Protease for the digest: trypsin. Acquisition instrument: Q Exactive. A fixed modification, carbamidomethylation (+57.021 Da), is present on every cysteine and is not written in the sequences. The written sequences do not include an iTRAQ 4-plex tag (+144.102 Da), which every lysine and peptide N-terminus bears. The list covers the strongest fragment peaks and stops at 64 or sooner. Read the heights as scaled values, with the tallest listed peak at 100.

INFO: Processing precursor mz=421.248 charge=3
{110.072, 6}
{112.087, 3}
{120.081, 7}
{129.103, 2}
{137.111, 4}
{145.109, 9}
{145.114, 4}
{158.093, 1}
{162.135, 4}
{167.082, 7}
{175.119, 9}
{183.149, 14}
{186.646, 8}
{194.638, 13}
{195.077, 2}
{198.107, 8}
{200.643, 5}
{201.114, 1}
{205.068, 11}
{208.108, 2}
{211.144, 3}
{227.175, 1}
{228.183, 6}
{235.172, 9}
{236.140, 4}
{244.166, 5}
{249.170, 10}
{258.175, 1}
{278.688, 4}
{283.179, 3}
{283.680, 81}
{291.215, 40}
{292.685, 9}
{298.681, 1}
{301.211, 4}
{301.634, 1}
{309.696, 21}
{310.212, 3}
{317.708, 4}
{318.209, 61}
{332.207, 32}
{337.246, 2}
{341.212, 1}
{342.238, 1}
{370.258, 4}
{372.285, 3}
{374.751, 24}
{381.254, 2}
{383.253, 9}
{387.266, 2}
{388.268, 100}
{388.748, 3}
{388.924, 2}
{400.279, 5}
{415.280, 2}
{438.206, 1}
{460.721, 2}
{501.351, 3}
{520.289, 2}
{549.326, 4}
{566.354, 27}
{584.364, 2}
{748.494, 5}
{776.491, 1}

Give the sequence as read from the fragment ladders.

The precursor at m/z 421.248, charge 3+, has a neutral mass of 1260.722 Da.

For the y series, read from the C-terminus and start from water plus a proton (19.018):
y1 291.215: +272.197 = K(+144.10)
y2 388.268: +97.053 = P
y3 501.351: +113.083 = L/I
From the final y ion to the full peptide (MH+): 760.38 = an open gap

b series, read from the N-terminus, starting from a proton (1.007):
b1 301.211: +300.204 = R with the terminal +144.10
b2 400.279: +99.068 = V

From b 400.279, y 501.351 and the neutral mass: 361.11 = an open gap

Sequence with mass gaps: RV[361.11 Da]LPK. I and L are not distinguished.

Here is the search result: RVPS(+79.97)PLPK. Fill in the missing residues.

PS(+79.97)P weighs 361.104, for the gap of 361.11.
The whole peptide comes to 1260.720 Da, against 1260.722 measured.

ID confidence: confident, 99%
Matched peaks:
ion	m/z
y1	291.22
y2	388.27
y2++	194.64
y3	501.35
b1	301.21
b2	400.28
b2++	200.64
b3++	249.17
y2-H2O	370.26
b2-NH3	383.25
b4-H3PO4	566.35
b4-H3PO4++	283.68
b5-H3PO4++	332.21
b6-H3PO4	776.49
b6-H3PO4++	388.75
a2	372.29
int(PL-CO)	183.15
int(PL)	211.14
immonium R-NH3	112.09
intact tag	145.11